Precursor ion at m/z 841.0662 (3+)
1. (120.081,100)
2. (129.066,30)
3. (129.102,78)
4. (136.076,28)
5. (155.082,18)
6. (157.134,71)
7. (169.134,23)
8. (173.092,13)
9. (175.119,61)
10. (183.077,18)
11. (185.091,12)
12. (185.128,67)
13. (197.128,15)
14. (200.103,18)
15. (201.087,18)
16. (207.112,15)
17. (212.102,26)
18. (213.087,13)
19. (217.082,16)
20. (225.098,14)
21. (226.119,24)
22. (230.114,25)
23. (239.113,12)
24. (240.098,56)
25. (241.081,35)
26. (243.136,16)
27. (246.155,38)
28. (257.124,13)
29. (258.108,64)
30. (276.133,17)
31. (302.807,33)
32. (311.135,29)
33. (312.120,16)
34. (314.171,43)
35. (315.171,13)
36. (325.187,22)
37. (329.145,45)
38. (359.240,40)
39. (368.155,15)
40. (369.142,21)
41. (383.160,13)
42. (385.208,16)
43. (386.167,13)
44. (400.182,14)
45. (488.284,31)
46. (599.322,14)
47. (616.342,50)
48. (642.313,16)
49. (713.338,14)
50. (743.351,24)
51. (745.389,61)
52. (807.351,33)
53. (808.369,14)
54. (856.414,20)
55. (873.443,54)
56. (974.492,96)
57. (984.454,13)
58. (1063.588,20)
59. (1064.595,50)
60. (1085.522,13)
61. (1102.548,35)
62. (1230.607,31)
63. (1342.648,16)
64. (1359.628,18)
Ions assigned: 175.119 y(1) +R | 246.155 y(2) +A | 359.240 y(3) +L | 488.284 y(4) +E | 616.342 y(5) +Q | 745.389 y(6) +E | 873.443 y(7) +Q | 974.492 y(8) +T | 1102.548 y(9) +Q | 1230.607 y(10) +Q | 185.128 b(2) +AL | 314.171 b(3) +E | 385.208 b(4) +A | 642.313 b(6) +QE | 713.338 b(7) +A | 599.322 y(5)-NH3 | 856.414 y(7)-NH3 | 1085.522 y(9)-NH3 | 157.134 a(2) | 173.092 internal-EA-CO | 183.077 internal-EA-H2O | 200.103 internal-AQ | 201.087 internal-EA | 212.102 internal-QT-H2O | 230.114 internal-QT | 240.098 internal-QE-H2O | 243.136 internal-LE | 257.124 internal-QQ | 258.108 internal-QE | 276.133 internal-FQ | 311.135 internal-EAQ-H2O | 329.145 internal-EAQ | 368.155 internal-QEQ-H2O | 386.167 internal-QEQ | 400.182 internal-AQEA | 120.081 immonium F
First choice: ALEAQEASSFQEQQTQEQELAR
Reliability: secure, 99%
Elemental formula: C104H165N31O42 | Monoisotopic mass: 2520.1728 Da | Bond coverage: 15 of 21 | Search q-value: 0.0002 | Measured neutral mass: 2520.177 Da | Stretches of unproven order: A1-L2, Q5-E6, S8-E12

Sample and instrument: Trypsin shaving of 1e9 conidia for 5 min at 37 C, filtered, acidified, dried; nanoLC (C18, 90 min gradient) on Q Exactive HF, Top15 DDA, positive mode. Conditions of this sample: material: conidial surface peptides (trypsin shaving); medium: potato dextrose agar. Digestion of the proteins employed trypsin. Instrument used: Q Exactive HF.